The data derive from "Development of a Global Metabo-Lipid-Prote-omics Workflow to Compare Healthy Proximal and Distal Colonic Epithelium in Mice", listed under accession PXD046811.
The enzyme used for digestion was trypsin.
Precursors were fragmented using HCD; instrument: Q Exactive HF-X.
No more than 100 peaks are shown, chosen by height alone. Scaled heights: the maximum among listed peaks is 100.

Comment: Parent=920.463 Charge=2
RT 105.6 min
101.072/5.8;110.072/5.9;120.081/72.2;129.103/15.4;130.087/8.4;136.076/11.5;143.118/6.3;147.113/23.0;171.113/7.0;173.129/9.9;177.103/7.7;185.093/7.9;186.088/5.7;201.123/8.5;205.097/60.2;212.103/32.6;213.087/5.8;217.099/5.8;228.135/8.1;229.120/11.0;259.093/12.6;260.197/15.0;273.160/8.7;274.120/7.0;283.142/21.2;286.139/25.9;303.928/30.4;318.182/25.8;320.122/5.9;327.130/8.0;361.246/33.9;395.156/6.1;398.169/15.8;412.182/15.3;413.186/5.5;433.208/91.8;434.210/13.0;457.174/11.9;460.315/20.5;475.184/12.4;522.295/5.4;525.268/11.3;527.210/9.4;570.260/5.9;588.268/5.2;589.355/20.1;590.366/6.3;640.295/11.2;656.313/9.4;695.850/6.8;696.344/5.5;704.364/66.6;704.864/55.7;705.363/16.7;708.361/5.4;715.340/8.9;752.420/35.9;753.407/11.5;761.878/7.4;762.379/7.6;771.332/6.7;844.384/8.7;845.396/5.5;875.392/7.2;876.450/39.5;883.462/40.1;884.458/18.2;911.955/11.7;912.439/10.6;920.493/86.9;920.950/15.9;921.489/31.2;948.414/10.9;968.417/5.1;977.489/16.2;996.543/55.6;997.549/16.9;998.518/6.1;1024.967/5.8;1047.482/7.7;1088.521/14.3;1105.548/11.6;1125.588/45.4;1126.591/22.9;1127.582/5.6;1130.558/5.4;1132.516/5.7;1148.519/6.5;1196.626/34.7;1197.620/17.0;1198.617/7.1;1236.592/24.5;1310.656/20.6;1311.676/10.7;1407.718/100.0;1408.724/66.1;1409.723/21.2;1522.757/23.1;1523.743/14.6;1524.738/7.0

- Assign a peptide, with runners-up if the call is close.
  FGIDPNAELMYEVTLK
Reliability: 99%
Close rivals: none

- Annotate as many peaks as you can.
  1407.718 -> y12; 433.208 -> b4; 120.081 -> imm(F); 704.364 -> y12^2; 1408.724 -> y12 iso1; 205.097 -> b2; 704.864 -> y12^2 iso1; 996.543 -> y8; 1125.588 -> y9; 883.462 -> y7; 752.420 -> y6; 1196.626 -> y10; 361.246 -> y3; 212.103 -> internal PN; 286.139 -> internal GID; 318.182 -> b3; 1522.757 -> y13; 147.113 -> y1; 1126.591 -> y9 iso1; 283.142 -> internal PNA; 1409.723 -> y12 iso2; 460.315 -> y4; 589.355 -> y5; 884.458 -> y7 iso1; 1197.620 -> y10 iso1; 997.549 -> y8 iso1; 705.363 -> y12^2 iso2; 398.169 -> internal DPNA; 129.103 -> y1-H2O; 412.182 -> internal PNAE; 260.197 -> y2; 434.210 -> b4 iso1; 911.955 -> precursor-NH3^2; 136.076 -> imm(Y); 525.268 -> internal PNAEL; 229.120 -> internal ID; 173.129 -> internal VT-CO; 715.340 -> b7; 844.384 -> b8; 201.123 -> internal VT; 130.087 -> y1-NH3; 327.130 -> internal DPN; 185.093 -> internal DP-CO; 177.103 -> a2; 762.379 -> y13^2 iso1; 761.878 -> y13^2; 1198.617 -> y10 iso2; 171.113 -> internal GI; 695.850 -> y12-NH3^2; 143.118 -> internal GI-CO; 213.087 -> internal DP; 186.088 -> internal NA; 413.186 -> internal PNAE iso1

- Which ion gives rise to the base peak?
  The annotation at m/z 1407.718 is y12, which stands for the last 12 residues (PNAELMYEVTLK), charge 1+.

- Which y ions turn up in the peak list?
  y1, y2, y3, y4, y5, y6, y7, y8, y9, y10, y12 and y13.